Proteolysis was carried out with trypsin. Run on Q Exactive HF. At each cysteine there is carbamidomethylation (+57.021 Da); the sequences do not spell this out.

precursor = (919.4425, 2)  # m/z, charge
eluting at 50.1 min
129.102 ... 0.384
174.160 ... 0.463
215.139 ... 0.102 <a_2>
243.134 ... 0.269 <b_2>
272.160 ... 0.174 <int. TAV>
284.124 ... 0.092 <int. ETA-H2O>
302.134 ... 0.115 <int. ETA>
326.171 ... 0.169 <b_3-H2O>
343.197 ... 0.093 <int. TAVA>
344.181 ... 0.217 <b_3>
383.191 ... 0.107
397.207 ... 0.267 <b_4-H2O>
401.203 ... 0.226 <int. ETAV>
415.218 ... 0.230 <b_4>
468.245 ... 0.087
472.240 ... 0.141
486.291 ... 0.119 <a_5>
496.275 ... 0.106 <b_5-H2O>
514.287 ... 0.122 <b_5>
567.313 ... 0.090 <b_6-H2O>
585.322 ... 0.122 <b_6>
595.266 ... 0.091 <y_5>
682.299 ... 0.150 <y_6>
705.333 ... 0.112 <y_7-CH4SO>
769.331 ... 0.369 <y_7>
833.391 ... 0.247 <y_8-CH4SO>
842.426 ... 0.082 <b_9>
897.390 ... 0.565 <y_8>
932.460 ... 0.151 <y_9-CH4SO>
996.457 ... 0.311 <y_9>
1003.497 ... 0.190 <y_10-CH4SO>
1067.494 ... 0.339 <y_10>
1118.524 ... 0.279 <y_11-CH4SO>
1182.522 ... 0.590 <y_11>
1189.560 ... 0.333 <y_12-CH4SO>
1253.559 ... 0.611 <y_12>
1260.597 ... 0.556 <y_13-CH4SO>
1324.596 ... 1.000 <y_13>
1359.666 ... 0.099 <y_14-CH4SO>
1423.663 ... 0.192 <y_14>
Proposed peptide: IETAVAADAVQSSAMM[Oxidation]AR
Probability correct: 65%
Competing matches: IETAVAADAVQSSAM[Oxidation]MAR 35%
Same sequence; the site is what is uncertain.